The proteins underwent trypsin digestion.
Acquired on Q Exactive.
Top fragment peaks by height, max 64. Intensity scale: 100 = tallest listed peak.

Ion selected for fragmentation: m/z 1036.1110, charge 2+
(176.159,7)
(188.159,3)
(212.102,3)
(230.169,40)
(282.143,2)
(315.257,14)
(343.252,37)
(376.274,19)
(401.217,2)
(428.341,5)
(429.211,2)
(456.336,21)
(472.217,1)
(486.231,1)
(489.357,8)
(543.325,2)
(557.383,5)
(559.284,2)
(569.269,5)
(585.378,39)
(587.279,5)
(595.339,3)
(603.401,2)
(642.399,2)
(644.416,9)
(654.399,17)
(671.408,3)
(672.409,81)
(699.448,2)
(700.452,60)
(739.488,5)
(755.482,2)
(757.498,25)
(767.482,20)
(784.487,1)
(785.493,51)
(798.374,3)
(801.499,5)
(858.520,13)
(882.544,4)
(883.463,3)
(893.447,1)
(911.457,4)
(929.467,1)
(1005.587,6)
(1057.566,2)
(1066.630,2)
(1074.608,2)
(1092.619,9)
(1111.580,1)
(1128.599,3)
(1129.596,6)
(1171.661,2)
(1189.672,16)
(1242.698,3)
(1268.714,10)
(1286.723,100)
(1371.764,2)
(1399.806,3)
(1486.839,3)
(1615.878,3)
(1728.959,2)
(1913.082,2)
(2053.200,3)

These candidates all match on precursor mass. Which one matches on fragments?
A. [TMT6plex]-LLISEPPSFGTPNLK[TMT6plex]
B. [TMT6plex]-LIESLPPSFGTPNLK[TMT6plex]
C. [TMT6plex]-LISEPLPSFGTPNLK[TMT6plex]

B fits best. Matched b and y ions by option: 19 for A, 23 for B and 19 for C.

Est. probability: 99%
Peak identities:
  376.274 y(1) +K[TMT6plex]
  489.357 y(2) +L
  603.401 y(3) +N
  700.452 y(4) +P
  801.499 y(5) +T
  858.520 y(6) +G
  1005.587 y(7) +F
  1092.619 y(8) +S
  1189.672 y(9) +P
  595.339 y(9)++
  1286.723 y(10) +P
  1399.806 y(11) +L
  1486.839 y(12) +S
  1615.878 y(13) +E
  1728.959 y(14) +I
  343.252 b(1) +[TMT6plex]-L
  456.336 b(2) +I
  585.378 b(3) +E
  672.409 b(4) +S
  785.493 b(5) +L
  882.544 b(6) +P
  1066.630 b(8) +PS
  1371.764 b(11) +FGT
  1074.608 y(8)-H2O
  1171.661 y(9)-H2O
  1268.714 y(10)-H2O
  654.399 b(4)-H2O
  767.482 b(5)-H2O
  315.257 a(1)
  428.341 a(2)
  557.383 a(3)
  644.416 a(4)
  757.498 a(5)
  212.102 internal-PN
  282.143 internal-PPS
  429.211 internal-PPSF
  486.231 internal-PPSFG
  587.279 internal-PPSFGT
  230.169 intact tag